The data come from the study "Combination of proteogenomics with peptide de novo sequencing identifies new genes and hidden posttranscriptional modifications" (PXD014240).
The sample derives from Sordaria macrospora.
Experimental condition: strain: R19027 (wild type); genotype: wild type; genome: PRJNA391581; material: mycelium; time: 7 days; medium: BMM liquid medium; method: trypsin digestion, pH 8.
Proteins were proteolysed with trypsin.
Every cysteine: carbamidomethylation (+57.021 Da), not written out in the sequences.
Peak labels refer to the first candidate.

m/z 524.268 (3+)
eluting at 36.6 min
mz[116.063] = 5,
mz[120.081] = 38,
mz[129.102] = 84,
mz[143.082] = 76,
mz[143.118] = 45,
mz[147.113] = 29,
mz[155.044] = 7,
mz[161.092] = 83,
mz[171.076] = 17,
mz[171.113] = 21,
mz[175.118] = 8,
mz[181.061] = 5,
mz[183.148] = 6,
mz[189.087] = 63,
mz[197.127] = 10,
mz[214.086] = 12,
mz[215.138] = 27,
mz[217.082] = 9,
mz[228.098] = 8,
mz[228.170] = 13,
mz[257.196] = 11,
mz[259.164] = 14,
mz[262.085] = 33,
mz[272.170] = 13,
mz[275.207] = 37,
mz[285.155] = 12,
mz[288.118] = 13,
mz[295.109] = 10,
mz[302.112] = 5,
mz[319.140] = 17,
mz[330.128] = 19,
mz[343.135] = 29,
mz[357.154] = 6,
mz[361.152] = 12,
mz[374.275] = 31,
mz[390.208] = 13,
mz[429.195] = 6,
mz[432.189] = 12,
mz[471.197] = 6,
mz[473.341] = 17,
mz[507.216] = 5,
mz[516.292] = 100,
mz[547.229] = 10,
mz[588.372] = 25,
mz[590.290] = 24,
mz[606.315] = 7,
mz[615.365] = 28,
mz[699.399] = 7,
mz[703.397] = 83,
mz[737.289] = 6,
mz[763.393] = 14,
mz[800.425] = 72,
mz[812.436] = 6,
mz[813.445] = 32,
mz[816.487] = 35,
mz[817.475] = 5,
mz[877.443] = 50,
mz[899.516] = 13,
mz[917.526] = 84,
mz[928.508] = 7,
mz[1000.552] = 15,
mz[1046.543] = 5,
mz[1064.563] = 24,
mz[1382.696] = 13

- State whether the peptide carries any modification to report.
  Affirmative: oxidation on M6.

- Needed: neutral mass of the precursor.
  1569.782 Da; that is (m/z − 1.00728) times 3.

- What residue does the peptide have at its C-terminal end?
  K, lysine.

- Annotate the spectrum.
  147.113  y1 +K
275.207  y2 +K
374.275  y3 +V
473.341  y4 +V
588.372  y5 +D
703.397  y6 +D
816.487  y7 +L
917.526  y8 +T
1064.563  y9 +M(ox)
606.315  y10(2+) +F
1382.696  y12 +GN
189.087  b2 +ST
507.216  b5 +GNF
129.102  y1-H2O
257.196  y2-H2O
899.516  y8-H2O
1046.543  y9-H2O
171.076  b2-H2O
228.098  b3-H2O
737.289  b7-H2O
161.092  a2
197.127  int. TL-H2O
215.138  int. TL
228.170  int. VK
295.109  int. FM(ox)
319.140  int. GNF
330.128  int. DDV
429.195  int. DDVV
120.081  immonium F

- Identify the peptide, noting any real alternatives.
  STGNFM(ox)TLDDVVKK
Confidence in the match: 90%

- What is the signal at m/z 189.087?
  The peak at m/z 189.087 is assigned to b2, which represents the first 2 residues (ST), charge 1+.

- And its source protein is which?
  leucine--tRNA ligase (SMACR_08166, A0A8S8ZKG9), residues 763 to 776.

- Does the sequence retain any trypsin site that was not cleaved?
  1 altogether: after K13.

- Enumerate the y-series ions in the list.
  y1, y2, y3, y4, y5, y6, y7, y8, y9, y10 and y12.